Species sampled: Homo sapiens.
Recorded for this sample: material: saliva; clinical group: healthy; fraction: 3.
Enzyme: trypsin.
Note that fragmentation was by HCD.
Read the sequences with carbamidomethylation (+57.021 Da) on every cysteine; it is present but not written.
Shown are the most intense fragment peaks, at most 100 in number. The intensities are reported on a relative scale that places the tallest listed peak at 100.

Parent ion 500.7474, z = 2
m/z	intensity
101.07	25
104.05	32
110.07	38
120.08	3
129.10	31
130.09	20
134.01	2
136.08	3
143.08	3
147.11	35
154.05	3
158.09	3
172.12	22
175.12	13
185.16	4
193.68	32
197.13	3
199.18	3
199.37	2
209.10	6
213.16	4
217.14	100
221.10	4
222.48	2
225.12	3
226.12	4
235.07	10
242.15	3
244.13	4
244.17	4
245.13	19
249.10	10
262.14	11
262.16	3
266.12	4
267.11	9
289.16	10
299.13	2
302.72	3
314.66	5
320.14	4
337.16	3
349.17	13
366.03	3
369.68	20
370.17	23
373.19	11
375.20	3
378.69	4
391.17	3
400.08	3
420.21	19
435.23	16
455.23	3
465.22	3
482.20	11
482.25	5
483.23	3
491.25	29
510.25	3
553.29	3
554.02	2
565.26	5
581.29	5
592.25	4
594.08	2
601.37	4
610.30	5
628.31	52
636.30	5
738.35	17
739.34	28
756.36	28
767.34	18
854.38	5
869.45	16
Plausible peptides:
1. MLQHAASN(deam)K 0.99
Mods: deamidation on N8
Chemical formula: C41H69N13O14S
Theoretical neutral mass: 999.4808 Da
Protein's organism: Homo sapiens
Precursor neutral mass: 999.480 Da
Order taken from the database: none
Annotated peaks: 101.07 Imm-Q, 104.05 Imm-M, 110.07 Imm-H, 129.10 y1-18, 130.09 y1-17, 143.08 int(AA), 147.11 y1, 209.10 int(HA), 217.14 a2, 242.15 int(LQ), 244.13 y2-18, 245.13 b2, 262.14 y2, 266.12 int(QH), 314.66 y6(2+), 337.16 int(QHA), 349.17 y3, 369.68 y7-18(2+), 370.17 y7-17(2+), 373.19 b3, 378.69 y7(2+), 420.21 y4, 435.23 y8(2+), 482.25 a4, 491.25 y5, 510.25 b4, 553.29 a5, 581.29 b5, 610.30 y6-18, 628.31 y6, 738.35 y7-18, 739.34 y7-17, 756.36 y7, 854.38 b8, 869.45 y8